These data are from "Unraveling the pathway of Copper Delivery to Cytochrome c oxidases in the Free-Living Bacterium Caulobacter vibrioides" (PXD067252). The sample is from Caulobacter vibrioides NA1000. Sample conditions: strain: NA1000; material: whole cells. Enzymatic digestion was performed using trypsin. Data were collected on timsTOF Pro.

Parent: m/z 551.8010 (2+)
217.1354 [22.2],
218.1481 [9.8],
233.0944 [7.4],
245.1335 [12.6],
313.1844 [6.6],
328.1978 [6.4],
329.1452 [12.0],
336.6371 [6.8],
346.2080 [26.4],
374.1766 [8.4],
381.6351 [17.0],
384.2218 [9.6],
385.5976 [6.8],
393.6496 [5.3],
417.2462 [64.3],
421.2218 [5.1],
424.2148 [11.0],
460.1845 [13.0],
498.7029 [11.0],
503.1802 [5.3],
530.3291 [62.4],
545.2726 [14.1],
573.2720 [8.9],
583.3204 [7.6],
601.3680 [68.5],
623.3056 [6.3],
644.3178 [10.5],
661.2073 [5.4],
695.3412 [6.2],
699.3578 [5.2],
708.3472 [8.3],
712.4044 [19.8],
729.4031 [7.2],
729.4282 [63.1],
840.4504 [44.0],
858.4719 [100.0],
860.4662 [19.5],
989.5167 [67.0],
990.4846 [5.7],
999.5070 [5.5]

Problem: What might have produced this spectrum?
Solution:
1) IMEQALAQAK (prob. 99%)

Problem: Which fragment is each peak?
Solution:
858.4719	y8
601.3680	y6
989.5167	y9
417.2462	y4
729.4282	y7
530.3291	y5
840.4504	y8-H2O
346.2080	y3
217.1354	a2
712.4044	y7-NH3
460.1845	MEQA internal
245.1335	b2
329.1452	EQA internal
218.1481	y2
573.2720	b5
374.1766	b3
328.1978	y3-H2O
421.2218	y8-NH3^2

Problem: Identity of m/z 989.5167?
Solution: That peak, m/z 989.5167, is y9: the last 9 residues (MEQALAQAK), charge 1+.

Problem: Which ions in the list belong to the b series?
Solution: b2, b3 and b5.

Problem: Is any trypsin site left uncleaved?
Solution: Missed cleavages: none.

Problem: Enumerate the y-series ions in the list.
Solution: y2, y3, y4, y5, y6, y7, y8 and y9.